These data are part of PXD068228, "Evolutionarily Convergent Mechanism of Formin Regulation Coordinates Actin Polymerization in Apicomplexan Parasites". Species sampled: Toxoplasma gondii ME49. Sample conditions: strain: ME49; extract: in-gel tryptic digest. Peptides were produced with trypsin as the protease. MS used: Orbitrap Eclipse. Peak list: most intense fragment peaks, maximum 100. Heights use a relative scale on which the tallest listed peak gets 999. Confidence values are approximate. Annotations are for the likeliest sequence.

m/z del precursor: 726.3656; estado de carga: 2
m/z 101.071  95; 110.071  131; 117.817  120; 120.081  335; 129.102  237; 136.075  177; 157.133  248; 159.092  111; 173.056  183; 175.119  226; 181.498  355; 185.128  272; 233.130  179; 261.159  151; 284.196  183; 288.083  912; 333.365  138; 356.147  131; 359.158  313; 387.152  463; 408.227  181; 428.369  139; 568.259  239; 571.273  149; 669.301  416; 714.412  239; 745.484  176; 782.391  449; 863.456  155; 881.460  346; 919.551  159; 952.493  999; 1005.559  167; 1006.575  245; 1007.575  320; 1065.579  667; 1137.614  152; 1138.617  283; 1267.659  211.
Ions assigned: 261.159 [y2], 408.227 [y3], 568.259 [y4], 669.301 [y5], 782.391 [y6], 881.460 [y7], 952.493 [y8], 1065.579 [y9], 173.056 [b2], 288.083 [b3], 387.152 [b4], 571.273 [b6], 129.102 [y1-H2O], 863.456 [y7-H2O], 359.158 [a4], 157.133 [IA-CO internal], 185.128 [IA internal], 284.196 [VIA internal], 120.081 [imm. F]
Interpretation: DGDVIAVLTC(cam)FNK (almost certain)
Modifications: carbamidomethylation on C10
Elemental formula: C63H102N16O21S
Precursor error: +2.8 ppm
Bonds covered: 10 of 12
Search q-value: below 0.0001
Protein match: GAF domain-containing protein (TGME49_270800, S8GIX1)
Position in protein: 503-515
Organism: Toxoplasma gondii
Neutral mass: 1450.717 Da